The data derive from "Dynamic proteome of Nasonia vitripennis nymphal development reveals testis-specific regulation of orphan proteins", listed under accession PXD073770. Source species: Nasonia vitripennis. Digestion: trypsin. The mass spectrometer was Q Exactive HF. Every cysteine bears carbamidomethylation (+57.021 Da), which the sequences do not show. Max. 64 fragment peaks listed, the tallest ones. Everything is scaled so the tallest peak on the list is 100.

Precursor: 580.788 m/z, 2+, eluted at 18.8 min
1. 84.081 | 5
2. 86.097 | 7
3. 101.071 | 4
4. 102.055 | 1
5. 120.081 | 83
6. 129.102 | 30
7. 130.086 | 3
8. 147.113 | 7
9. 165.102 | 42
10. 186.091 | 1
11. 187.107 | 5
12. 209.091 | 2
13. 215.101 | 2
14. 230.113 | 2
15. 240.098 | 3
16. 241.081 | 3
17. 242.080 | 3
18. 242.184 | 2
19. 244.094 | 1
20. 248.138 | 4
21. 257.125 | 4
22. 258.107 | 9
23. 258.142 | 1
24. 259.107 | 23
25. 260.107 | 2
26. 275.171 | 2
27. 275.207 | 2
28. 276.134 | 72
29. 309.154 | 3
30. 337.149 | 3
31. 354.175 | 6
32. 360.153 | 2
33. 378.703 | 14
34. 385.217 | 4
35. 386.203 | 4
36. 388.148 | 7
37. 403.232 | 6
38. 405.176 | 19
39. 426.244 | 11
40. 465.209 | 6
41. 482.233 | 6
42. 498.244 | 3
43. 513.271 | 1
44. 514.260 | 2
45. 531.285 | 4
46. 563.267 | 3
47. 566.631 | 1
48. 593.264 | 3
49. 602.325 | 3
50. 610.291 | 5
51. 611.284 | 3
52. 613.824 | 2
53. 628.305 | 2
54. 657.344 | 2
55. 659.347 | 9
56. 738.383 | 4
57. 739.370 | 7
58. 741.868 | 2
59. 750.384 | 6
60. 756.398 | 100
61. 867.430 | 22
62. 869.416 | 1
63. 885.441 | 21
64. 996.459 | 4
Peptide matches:
#1 FQEPGAQQQK	firm, 99%
Chemical formula: C50H77N15O17
Theoretical neutral mass: 1159.5622 Da
Matched intensity: 80%
Backbone bonds with an ion: 8 of 9
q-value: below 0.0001
Neutral mass: 1159.561 Da
Peak labels: immonium K-17 at 84.081 | immonium Q at 101.071 | immonium E at 102.055 | immonium F at 120.081 | y1-18 at 129.102 | y1-17 at 130.086 | y1 at 147.113 | int QE-28 at 230.113 | int QE-18 at 240.098 | a2 at 248.138 | int QQ at 257.125 | int QE at 258.107 | y2-17 at 258.142 | b2-17 at 259.107 | y2 at 275.171 | b2 at 276.134 | int PGAQ at 354.175 | y7(2+) at 378.703 | y3-18 at 385.217 | y3-17 at 386.203 | b3-17 at 388.148 | y3 at 403.232 | b3 at 405.176 | int PGAQQ at 482.233 | y9-18(2+) at 498.244 | y4-17 at 514.260 | y4 at 531.285 | y5 at 602.325 | int PGAQQQ at 610.291 | y6 at 659.347 | y7-17 at 739.370 | y7 at 756.398 | y8-18 at 867.430 | y8 at 885.441 | b9-18 at 996.459